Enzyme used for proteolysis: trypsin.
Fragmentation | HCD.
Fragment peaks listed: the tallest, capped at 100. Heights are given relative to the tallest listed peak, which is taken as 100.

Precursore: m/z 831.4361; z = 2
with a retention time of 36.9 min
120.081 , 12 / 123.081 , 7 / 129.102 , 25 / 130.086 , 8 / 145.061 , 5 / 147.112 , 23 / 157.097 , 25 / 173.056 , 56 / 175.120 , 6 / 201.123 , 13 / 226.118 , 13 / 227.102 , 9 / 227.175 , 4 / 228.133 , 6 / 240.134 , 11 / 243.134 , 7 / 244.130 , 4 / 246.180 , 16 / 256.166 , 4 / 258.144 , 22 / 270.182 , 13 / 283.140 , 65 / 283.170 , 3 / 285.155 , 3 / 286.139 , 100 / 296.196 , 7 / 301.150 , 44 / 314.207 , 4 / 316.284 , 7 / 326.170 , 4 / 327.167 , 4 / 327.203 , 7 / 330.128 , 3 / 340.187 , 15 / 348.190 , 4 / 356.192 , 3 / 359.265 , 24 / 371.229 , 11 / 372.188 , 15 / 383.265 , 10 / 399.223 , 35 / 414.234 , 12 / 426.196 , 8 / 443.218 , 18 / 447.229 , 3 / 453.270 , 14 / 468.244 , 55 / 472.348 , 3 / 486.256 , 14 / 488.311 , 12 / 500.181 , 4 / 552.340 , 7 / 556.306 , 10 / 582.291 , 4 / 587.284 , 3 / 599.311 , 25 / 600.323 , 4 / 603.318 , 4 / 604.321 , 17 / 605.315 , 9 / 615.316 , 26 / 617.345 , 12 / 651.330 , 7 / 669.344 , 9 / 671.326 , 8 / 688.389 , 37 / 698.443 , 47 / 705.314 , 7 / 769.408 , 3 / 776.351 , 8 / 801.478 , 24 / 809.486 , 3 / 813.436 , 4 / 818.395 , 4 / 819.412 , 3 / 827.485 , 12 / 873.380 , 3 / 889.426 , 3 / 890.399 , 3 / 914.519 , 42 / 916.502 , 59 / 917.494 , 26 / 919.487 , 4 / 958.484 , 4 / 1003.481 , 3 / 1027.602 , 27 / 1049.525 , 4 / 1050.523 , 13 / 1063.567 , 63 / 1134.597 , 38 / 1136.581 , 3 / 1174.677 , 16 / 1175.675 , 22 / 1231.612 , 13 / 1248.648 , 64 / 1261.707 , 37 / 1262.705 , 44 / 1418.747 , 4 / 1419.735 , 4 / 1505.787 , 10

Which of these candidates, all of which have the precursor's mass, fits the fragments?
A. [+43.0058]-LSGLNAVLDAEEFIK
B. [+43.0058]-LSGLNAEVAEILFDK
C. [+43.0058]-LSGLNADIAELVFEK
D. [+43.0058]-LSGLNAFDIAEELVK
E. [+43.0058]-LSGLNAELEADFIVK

[+43.0058]-LSGLNAFDIAEELVK, choice D. b and y ions with a match: 11 for A, 11 for B, 11 for C, 18 for D and 13 for E.

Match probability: 99%
Peak labels: 120.081 imm(F); 129.102 a1; 130.086 y1-NH3; 147.112 y1; 157.097 b1; 226.118 b2-H2O; 240.134 int(SGL-H2O); 244.130 b2; 246.180 y2; 258.144 int(SGL); 283.140 b3-H2O; 285.155 int(GLN); 301.150 b3; 330.128 int(AEE); 356.192 int(GLNA); 359.265 y3; 372.188 int(SGLN); 414.234 b4; 488.311 y4; 582.291 b6-NH3; 599.311 b6; 600.323 y5-NH3; 617.345 y5; 688.389 y6; 801.478 y7; 916.502 y8; 1063.567 y9; 1134.597 y10; 1231.612 y11-NH3; 1248.648 y11; 1418.747 y13; 1505.787 y14